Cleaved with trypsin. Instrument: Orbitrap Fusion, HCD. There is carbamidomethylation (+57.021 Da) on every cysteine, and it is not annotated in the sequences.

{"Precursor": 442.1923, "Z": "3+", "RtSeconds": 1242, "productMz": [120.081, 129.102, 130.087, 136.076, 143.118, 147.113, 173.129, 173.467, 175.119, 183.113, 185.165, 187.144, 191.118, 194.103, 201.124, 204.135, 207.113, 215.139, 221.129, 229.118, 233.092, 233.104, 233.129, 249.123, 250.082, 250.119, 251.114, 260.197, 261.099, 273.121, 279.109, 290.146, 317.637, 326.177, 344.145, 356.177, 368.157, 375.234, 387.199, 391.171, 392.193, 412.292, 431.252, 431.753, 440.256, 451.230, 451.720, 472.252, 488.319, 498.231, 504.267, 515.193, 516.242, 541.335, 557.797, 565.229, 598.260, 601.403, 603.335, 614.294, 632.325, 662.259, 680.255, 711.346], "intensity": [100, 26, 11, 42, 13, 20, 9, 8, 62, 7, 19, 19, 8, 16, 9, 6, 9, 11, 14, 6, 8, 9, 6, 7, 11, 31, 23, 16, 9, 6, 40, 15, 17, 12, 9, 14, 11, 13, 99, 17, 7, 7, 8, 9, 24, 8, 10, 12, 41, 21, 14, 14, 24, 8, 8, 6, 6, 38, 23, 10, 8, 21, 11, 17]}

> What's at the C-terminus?
R (arginine).

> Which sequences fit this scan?
TEHM[+15.9949]FFEPDR (99%)

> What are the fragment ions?
- 120.081: F immonium
- 175.119: y1
- 194.103: y3++
- 273.121: y2-NH3
- 290.146: y2
- 368.157: b3
- 387.199: y3
- 498.231: y4-H2O
- 515.193: b4
- 516.242: y4
- 598.260: b5-CH4SO
- 662.259: b5

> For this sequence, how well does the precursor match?
Calculation gives m/z 442.1924, hence an error of -0.2 ppm.

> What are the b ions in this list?
b3, b4 and b5.